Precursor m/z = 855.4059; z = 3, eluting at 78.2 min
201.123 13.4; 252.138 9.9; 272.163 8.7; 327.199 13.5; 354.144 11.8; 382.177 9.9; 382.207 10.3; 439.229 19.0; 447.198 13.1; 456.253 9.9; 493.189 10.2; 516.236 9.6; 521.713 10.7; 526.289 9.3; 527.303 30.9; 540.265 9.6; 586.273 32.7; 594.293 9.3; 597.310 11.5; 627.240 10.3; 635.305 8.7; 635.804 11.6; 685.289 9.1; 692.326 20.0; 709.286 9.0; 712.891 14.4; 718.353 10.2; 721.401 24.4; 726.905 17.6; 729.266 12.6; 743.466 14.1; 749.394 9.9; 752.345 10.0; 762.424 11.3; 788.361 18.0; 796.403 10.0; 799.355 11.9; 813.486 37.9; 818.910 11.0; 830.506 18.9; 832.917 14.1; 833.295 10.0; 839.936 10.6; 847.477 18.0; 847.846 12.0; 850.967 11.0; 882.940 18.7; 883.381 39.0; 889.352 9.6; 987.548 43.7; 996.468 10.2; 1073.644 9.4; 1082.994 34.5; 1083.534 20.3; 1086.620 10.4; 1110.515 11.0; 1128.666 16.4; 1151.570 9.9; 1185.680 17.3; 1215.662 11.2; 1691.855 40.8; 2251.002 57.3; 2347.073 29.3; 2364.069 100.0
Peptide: TVLSANAEHM(ox)AQIEGLMDDIDFK
Posterior probability: 90%
PTMs: oxidation on M10 | Chemical formula: C109H174N28O39S2 | Monoisotopic mass: 2563.1934 Da | Precursor error: +0.9 ppm | Explained intensity: 26% | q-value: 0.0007
Peak annotations: b2 (201.123); int(LSA) (272.163); b12++ (635.305); b12++ isotope (635.804); y6 (752.345); y7 (883.381); y8 (996.468); y20 (2251.002); y21-NH3 (2347.073); y21 (2364.069)

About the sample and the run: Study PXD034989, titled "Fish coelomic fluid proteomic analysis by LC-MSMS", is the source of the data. Digestion was done with trypsin. Run on timsTOF Pro.